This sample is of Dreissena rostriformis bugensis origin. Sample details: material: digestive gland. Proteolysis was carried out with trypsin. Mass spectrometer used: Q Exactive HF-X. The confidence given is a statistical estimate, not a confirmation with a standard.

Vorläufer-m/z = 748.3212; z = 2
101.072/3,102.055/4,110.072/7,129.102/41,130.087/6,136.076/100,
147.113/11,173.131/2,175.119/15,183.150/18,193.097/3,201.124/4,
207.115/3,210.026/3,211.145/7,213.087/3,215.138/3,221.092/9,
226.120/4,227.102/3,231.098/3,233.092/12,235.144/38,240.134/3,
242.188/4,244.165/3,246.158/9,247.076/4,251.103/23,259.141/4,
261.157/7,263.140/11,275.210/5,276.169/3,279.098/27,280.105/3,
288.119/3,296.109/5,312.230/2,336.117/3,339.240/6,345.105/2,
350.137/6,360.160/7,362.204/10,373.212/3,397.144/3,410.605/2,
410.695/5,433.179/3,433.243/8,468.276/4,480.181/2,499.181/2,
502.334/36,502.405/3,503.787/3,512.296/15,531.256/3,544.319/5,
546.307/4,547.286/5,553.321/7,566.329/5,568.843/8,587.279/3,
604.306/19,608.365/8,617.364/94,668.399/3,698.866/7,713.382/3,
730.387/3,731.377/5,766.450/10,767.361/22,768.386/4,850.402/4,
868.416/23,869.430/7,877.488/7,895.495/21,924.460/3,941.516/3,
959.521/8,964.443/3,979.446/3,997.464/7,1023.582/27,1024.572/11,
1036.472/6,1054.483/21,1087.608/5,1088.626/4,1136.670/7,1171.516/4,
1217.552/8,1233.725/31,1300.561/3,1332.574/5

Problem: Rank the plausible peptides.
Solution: YDYGETYGNATNK
Probability: 99%
Close rivals: nothing close

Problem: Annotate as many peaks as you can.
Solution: Imm-E = 102.06, y1-H2O = 129.10, y1-NH3 = 130.09, Imm-Y = 136.08, y1 = 147.11, a2 = 251.10, y2 = 261.16, b2 = 279.10, internal GET = 288.12, internal DYG = 336.12, internal YGE = 350.14, y3 = 362.20, y4 = 433.24, b4 = 499.18, y5 = 547.29, y6-NH3 = 587.28, y6 = 604.31, y7 = 767.36, y8-H2O = 850.40, y8 = 868.42, y9-H2O = 979.45, y9 = 997.46, y10-H2O = 1036.47, y10 = 1054.48, y11 = 1217.55, y12 = 1332.57
Likely also present: YVPLKETVSGFKK (2+), giving b2 = 263.14, y2 = 275.21, y5 = 566.33, y7 = 766.45, y8 = 895.50, y9 = 1023.58, y10 = 1136.67, y11 = 1233.73